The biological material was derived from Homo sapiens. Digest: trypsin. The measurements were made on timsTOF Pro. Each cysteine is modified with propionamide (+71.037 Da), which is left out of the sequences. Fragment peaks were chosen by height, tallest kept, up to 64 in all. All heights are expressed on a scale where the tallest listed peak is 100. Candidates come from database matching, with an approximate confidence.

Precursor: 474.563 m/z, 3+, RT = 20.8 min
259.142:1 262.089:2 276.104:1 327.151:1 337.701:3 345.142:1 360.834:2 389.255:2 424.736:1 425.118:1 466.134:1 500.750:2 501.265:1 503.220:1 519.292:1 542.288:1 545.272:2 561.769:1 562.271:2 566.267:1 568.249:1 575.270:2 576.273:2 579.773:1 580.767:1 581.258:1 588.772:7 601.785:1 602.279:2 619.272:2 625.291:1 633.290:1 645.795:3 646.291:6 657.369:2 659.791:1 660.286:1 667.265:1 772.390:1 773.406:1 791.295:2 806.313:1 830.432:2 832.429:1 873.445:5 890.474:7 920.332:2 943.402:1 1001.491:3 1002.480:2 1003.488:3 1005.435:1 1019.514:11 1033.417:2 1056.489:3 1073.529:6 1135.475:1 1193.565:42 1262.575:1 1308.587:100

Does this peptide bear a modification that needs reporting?
No.

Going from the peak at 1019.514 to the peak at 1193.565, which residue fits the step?
The interval measures 174.051 and matches cysteine (C) with propionamide, residue mass 174.046.

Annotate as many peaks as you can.
259.142 is y2-NH3; 337.701 is y5++; 389.255 is y3; 501.265 is y4-NH3; 588.772 is y9-NH3++; 645.795 is y10-H2O++; 646.291 is y10-NH3++; 657.369 is y5-NH3; 772.390 is y6-NH3; 873.445 is y7-NH3; 890.474 is y7; 1001.491 is y8-H2O; 1002.480 is y8-NH3; 1005.435 is a8; 1019.514 is y8; 1033.417 is b8; 1193.565 is y9; 1308.587 is y10

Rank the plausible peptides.
LDCETDREITR 99%

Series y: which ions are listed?
y3, y5, y7, y8, y9 and y10.

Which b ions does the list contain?
b8.

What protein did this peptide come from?
Ras-related protein Rab-12 (RAB12, Q6IQ22), residues 157 to 167.